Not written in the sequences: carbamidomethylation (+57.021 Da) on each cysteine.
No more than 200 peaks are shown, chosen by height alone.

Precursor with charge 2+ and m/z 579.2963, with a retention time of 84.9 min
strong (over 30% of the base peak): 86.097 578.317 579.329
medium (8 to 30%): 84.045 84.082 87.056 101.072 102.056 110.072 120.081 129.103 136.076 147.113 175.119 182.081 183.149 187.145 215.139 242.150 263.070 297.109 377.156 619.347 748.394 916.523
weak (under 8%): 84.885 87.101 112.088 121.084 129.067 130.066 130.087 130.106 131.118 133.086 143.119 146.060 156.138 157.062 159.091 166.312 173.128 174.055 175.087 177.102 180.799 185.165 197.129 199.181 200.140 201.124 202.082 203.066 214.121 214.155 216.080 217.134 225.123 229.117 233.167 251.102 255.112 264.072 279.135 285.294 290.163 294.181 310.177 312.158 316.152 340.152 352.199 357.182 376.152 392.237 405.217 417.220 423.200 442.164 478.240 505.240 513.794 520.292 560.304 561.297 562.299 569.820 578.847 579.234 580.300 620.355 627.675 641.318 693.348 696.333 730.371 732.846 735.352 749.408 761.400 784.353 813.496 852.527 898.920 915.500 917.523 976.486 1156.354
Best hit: HLTPAVELDY 95%
Monoisotopic mass: 1156.5764 Da | Share of listed intensity explained: 27% | Bond coverage: 6 of 9 | Species: Saccharomyces cerevisiae
What each peak is:
  84.05 imm E-H2O
  86.10 imm L/I
  87.10 imm L/I 13C
  102.06 imm E
  110.07 imm H
  136.08 imm Y
  182.08 y1
  297.11 y2
  310.18 b6^2
  352.20 b3
  520.29 b5
  619.35 b6
  620.36 b6 13C
  748.39 b7

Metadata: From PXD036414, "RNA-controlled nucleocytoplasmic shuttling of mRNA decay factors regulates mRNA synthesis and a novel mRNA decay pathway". The sample derives from Saccharomyces cerevisiae. The study asks how nucleocytoplasmic shuttling of the yeast mRNA decay factor Xrn1, imported by the karyopherin Kap120 through two nuclear localization sequences, controls mRNA synthesis and decay. Proteomics runs profile the interactome of FLAG-tagged Xrn1 purified from yeast. Recorded for this sample: treatment: anti-FLAG pull-down (bait Xrn1-FLAG); extract: SDS-PAGE in-gel tryptic digest. Peptides were generated by digestion with trypsin. Instrument: Q Exactive, HCD.